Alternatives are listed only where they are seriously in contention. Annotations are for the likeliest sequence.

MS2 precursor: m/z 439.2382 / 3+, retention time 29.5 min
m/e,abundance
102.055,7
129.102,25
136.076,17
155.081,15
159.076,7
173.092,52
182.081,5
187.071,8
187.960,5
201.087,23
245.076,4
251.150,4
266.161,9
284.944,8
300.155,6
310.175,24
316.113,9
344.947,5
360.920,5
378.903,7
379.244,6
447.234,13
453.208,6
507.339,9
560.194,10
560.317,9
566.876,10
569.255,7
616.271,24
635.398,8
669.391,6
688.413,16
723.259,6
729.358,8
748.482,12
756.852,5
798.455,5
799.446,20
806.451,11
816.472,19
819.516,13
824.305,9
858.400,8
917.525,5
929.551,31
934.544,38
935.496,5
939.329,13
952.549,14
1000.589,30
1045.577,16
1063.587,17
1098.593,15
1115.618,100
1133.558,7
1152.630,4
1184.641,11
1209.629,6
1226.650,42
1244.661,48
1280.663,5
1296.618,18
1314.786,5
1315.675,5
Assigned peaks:
| m/z | ion |
|---|---|
| 182.081 | y1 |
| 310.175 | y2 |
| 447.234 | y3 |
| 560.317 | y4 |
| 688.413 | y5 |
| 816.472 | y6 |
| 929.551 | y7 |
| 1000.589 | y8 |
| 1115.618 | y9 |
| 1244.661 | y10 |
| 201.087 | b2 |
| 316.113 | b3 |
| 799.446 | y6-NH3 |
| 1098.593 | y9-NH3 |
| 1226.650 | y10-H2O |
| 173.092 | a2 |
| 159.076 | int(DA-CO) |
| 187.071 | int(DA) |
| 245.076 | int(ED) |
| 251.150 | int(LH) |
| 266.161 | int(HK) |
| 300.155 | int(DAL) |
| 379.244 | int(KLH) |
| 507.339 | int(KLHK) |
| 102.055 | imm E |
| 136.076 | imm Y |
First choice: AEDALQKLHKY, 99%
Mods: none; Precursor error: -0.3 ppm; Cleavages seen: 10 of 10; Protein's organism: Homo sapiens; Residues the ladder does not order: none

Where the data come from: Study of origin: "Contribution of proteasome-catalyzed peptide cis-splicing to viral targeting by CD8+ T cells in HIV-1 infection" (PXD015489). The biological source of the sample is Homo sapiens. Sample details: strain: C8166; material: T cell line cells; treatment: HIV-1 IIIB infection; extract: HLA class I-bound peptides (W6/32 immunoprecipitation). Prep note: protease digestion skipped. Data were collected on Orbitrap Fusion Lumos.